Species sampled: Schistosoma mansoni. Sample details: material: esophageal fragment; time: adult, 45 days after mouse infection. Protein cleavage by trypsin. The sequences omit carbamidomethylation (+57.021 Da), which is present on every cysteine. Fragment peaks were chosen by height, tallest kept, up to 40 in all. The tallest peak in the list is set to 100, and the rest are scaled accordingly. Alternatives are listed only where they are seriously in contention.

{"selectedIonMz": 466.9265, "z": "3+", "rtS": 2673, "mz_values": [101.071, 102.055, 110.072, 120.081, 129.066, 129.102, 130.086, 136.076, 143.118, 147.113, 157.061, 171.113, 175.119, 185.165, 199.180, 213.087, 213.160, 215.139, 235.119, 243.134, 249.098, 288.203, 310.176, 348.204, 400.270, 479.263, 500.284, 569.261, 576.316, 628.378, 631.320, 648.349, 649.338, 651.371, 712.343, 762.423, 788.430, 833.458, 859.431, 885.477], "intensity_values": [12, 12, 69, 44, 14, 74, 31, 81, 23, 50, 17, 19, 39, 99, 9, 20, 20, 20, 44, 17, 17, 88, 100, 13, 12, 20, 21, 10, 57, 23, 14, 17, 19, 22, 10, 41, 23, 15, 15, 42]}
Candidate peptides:
1) VLETAPHILDYK: 99%
Intensity explained: 61%; From protein: Rna-binding protein musashi-related (A0A3Q0KQN1); Residues whose order the peaks leave open: V1-L2, E3-A5, I8-D10
Assigned peaks:
310.176: y2
185.165: a2
136.076: Y immonium
129.102: y1-H2O
110.072: H immonium
576.316: internal PHILD
147.113: y1
235.119: internal PH
885.477: y7
130.086: y1-NH3
788.430: y6
651.371: y5
213.160: b2
479.263: internal HILD
215.139: internal LE-CO
243.134: internal LE
348.204: internal PHI
102.055: E immonium